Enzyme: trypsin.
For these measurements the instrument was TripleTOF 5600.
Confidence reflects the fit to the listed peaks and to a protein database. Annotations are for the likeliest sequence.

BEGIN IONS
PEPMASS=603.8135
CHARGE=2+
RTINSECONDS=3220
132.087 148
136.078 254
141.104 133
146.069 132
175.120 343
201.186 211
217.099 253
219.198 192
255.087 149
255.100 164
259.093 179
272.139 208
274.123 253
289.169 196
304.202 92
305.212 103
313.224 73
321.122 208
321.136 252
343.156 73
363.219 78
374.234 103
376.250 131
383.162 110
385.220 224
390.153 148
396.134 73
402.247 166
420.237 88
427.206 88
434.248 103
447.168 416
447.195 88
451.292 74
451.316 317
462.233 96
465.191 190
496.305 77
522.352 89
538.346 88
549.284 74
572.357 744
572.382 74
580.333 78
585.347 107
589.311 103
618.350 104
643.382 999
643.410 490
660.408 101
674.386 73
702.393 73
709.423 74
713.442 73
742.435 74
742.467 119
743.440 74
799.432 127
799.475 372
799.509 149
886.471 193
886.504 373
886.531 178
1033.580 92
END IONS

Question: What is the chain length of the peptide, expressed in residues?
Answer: 11 residues.

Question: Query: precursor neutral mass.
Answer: The expression (m/z − 1.00728) × 2 evaluates to 1205.612 Da.

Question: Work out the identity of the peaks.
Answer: y1 175.120; y3 402.247; y5 572.357; y6 643.382; y7 742.467; y8 799.475; y9 886.504; y10 1033.580; b2 321.122; y2-NH3 272.139; y3-NH3 385.220; y7-NH3^2 363.219; b3-H2O 390.153; b4-H2O 447.168

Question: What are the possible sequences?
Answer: (+42.01)-MFSGVAGILNR
Certainty: 99%